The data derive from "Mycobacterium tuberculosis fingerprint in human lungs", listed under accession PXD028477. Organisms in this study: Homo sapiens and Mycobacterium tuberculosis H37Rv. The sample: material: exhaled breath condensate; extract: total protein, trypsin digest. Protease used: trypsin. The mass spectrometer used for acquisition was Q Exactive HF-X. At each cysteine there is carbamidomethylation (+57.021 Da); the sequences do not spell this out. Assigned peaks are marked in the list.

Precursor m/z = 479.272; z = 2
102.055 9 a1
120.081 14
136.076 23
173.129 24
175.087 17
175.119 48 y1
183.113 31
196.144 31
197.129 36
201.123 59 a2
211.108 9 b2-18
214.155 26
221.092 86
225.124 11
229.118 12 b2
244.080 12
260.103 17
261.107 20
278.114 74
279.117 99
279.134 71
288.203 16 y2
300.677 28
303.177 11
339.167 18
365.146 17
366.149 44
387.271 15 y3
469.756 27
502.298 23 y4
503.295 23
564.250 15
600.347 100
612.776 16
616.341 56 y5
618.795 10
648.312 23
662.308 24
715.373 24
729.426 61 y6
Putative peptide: EVLNDVIR
Chance of being right: 0.99
PTMs: none; Chemical formula: C41H72N12O14; Calculated monoisotopic mass: 956.5291 Da; Share of listed intensity explained: 24%; Bond coverage: 6 of 7; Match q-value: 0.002; Measured neutral mass: 956.529 Da; Order not shown by the fragments: E1-V2